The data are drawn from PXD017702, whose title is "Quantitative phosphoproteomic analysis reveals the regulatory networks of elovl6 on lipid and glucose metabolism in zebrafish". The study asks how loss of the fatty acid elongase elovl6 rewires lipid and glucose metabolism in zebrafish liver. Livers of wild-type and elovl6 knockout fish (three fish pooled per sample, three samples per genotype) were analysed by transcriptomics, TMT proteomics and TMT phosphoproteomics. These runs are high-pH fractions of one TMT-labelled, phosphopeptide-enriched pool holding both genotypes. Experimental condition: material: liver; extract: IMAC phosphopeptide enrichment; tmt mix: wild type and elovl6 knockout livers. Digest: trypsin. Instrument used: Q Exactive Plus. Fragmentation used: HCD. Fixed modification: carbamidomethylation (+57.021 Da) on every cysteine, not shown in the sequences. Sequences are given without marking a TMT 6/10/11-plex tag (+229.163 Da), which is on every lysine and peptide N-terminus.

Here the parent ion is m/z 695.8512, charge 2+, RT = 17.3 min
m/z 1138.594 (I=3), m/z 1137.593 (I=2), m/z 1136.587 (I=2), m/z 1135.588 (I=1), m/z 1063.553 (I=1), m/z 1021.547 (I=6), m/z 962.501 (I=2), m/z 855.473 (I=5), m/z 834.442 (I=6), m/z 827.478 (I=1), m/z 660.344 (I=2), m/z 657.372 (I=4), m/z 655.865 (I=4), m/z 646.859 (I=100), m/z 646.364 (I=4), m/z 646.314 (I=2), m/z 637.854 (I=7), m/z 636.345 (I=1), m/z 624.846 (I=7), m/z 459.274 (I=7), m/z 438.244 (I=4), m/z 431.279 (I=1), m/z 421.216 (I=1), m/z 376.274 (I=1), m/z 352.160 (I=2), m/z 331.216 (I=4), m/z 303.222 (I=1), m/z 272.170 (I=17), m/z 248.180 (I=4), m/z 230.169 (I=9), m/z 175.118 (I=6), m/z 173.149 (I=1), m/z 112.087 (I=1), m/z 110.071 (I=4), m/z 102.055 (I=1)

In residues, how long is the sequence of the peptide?
The peptide is 10 residues long.

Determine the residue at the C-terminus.
R = arginine.

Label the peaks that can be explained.
y1 +R = 175.118 | y2 +P = 272.170 | b1 +T = 331.216 | b2 +Q = 459.274 | b4 +PT = 657.372 | b6 +PT = 855.473 | y4-H3PO4 = 438.244 | y6-H3PO4 = 636.345 | y8-H3PO4 = 834.442 | y9-H3PO4 = 962.501 | b8-H3PO4 = 1021.547 | a1 = 303.222 | a2 = 431.279 | a6 = 827.478 | precursor-H3PO4^2 = 646.859 | immonium R-NH3 = 112.087 | tag ion = 230.169

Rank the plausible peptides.
TQPTPTPS[Phospho]PR - 0.99

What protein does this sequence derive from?
Extended synaptotagmin-2-A isoform X1 (esyt2a, A0A8M2BIQ8), residues 704 to 713.

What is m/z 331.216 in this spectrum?
The m/z 331.216 peak is b1, meaning the first residue (T), charge 1+.